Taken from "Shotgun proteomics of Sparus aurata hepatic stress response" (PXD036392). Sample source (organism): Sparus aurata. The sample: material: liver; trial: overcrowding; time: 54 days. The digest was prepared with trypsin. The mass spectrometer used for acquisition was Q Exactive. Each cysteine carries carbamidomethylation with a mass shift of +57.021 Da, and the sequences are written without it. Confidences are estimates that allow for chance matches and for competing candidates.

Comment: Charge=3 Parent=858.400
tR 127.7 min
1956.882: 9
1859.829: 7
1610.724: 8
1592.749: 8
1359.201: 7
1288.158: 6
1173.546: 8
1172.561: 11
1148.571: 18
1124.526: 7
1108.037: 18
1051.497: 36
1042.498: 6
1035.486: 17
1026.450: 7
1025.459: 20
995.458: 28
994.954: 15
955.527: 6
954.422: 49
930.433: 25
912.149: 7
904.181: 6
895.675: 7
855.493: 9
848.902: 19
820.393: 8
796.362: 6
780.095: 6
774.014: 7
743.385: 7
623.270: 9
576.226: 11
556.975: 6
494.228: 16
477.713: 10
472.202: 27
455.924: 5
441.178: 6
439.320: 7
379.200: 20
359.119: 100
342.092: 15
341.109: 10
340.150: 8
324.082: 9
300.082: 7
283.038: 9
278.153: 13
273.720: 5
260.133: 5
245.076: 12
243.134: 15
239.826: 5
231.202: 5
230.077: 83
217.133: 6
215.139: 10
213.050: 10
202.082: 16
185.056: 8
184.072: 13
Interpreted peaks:
278.153  y_2 +MK
379.200  y_3 +T
494.228  y_4 +D
623.270  y_5 +E
954.422  y_8 +PFS
477.713  y_8^2
1025.459  y_9 +A
1124.526  y_10 +V
820.393  y_14^2
848.902  y_15^2 +G
930.433  y_16^2 +Y
994.954  y_17^2 +E
1051.497  y_18^2 +I
1108.037  y_19^2 +I
1172.561  y_20^2 +E
230.077  b_2 +ND
359.119  b_3 +E
472.202  b_4 +I
1042.498  y_18-18^2
213.050  b_2-17
341.109  b_3-18
342.092  b_3-17
202.082  a_2
215.139  int EI-28
243.134  int EI
245.076  int DE
576.226  int PFSED
995.458  y_17^2 M+1
ID: NDEIIEYGPFRDVAPFSEDTMK
Estimated probability: 99%
Formula: C114H169N27O39S | Protein match: Dolichyl-diphosphooligosaccharide--protein glycosyltransferase subunit 1 (RPN1, A0A671VF76) | Residues: 191-212 | Precursor neutral mass: 2572.178 Da | Order not shown by the fragments: N1-D2, P9-D12, P15-S17, M21-K22